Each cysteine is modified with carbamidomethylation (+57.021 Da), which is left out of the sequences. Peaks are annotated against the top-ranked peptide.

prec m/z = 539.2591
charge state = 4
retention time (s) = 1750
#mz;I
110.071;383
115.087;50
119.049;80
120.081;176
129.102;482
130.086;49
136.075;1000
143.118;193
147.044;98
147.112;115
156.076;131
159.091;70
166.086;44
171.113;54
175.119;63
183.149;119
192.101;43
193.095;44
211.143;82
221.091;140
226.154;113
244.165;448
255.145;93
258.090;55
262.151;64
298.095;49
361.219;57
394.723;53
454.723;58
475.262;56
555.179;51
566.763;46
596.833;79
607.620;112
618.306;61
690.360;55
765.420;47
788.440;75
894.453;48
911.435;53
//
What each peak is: 110.07 immonium H; 120.08 immonium F; 129.10 y1-H2O; 130.09 y1-NH3; 136.08 immonium Y; 143.12 internal GL-CO; 147.11 y1; 171.11 internal GL; 183.15 internal LP-CO; 193.10 a2; 211.14 internal LP; 221.09 b2; 226.15 y2-H2O; 244.17 y2; 258.09 internal PC; 298.10 internal CH; 555.18 internal PCHC; 607.62 y15 3+; 765.42 y7; 894.45 y8
Top hit: YGLPCHCPFKEGTYSLPK
Estimated probability: 90%
Could also be: none
Precursor error: -0.1 ppm | Explained intensity: 74% | Backbone bonds with an ion: 6 of 17 | From protein: Ganglioside GM2 activator (GM2A, P17900) | Protein positions: 132-149 | Neutral mass: 2153.007 Da | Order not shown by the fragments: Y1-G2, P4-K10, G12-L16

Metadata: The sample derives from Homo sapiens. The data were collected using HCD fragmentation.